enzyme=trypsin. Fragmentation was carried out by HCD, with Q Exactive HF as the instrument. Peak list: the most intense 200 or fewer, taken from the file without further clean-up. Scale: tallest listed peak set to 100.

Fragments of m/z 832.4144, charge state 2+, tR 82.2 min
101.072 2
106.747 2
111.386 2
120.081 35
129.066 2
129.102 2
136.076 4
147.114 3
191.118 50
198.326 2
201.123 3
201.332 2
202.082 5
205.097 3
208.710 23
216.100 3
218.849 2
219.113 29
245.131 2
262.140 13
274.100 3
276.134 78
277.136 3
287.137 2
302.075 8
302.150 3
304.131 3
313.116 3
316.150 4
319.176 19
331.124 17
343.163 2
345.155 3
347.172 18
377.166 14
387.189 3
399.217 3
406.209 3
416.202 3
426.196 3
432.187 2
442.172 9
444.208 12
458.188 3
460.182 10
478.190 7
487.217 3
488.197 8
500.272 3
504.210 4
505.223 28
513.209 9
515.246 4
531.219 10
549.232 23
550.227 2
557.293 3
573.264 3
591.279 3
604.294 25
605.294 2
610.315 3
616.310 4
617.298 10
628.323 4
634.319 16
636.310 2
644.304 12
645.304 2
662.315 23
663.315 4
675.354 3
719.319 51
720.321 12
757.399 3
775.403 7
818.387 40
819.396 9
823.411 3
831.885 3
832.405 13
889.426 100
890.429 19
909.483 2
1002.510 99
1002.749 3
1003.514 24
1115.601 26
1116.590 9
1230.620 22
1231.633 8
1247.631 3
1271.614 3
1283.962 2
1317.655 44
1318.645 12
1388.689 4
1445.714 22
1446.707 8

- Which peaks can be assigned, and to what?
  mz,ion
101.072,imm. Q
120.081,imm. F
129.066,internal GA
129.102,y1-H2O+
147.114,y1+
191.118,a2+
205.097,internal FG
216.100,internal GAS
219.113,b2+
262.140,y2+
276.134,b3+
277.136,b3+ iso1
316.150,internal SDI
319.176,a4+
331.124,internal GASD
343.163,internal DVQ
347.172,b4+
377.166,y3+
387.189,internal ASDI
458.188,internal DVQD
487.217,y4-H2O+
488.197,y4-NH3+
505.223,y4+
531.219,b6-H2O+
549.232,b6+
604.294,y5+
605.294,y5+ iso1
634.319,a7+
644.304,b7-H2O+
645.304,b7-H2O+ iso1
662.315,b7+
663.315,b7+ iso1
719.319,y6+
720.321,y6+ iso1
775.403,b8+
818.387,y7+
819.396,y7+ iso1
823.411,prec-H2O++
889.426,y8+
890.429,y8+ iso1
1002.510,y9+
1003.514,y9+ iso1
1115.601,y10+
1230.620,y11+
1231.633,y11+ iso1
1317.655,y12+
1388.689,y13+
1445.714,y14+
1446.707,y14+ iso1

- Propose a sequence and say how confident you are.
  1. AFGASDIIAVDVQDDK, 99%

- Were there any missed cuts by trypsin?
  Missed sites: 0.